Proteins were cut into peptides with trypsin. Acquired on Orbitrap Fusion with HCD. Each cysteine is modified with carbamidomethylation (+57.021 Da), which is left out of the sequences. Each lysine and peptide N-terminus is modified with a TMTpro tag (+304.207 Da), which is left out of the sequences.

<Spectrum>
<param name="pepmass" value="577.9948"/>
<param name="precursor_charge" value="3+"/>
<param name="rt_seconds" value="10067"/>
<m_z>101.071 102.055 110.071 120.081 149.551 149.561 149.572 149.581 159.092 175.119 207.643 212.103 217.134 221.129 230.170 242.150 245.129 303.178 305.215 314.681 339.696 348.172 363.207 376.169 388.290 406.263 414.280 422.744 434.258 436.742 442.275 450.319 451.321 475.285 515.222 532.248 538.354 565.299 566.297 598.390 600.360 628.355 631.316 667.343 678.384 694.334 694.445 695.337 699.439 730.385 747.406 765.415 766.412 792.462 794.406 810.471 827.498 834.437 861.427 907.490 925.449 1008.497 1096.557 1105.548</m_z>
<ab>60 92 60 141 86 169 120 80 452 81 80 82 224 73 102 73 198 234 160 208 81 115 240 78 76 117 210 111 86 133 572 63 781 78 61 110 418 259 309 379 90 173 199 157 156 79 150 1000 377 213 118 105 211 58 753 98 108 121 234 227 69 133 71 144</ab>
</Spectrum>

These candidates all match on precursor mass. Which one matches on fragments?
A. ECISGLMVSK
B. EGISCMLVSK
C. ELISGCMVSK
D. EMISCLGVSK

EMISCLGVSK (D). Matching b and y ions: 4 for A, 3 for B, 3 for C and 8 for D.

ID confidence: 0.99
Ion assignments:
y1+: 451.321
y2+: 538.354
b2+: 565.299
tag ion: 305.215
b3+: 678.384
y4+: 694.445
b4-H2O+: 747.406
a1+: 406.263
b4+: 765.415
immonium E: 102.055
b1+: 434.258
b5+: 925.449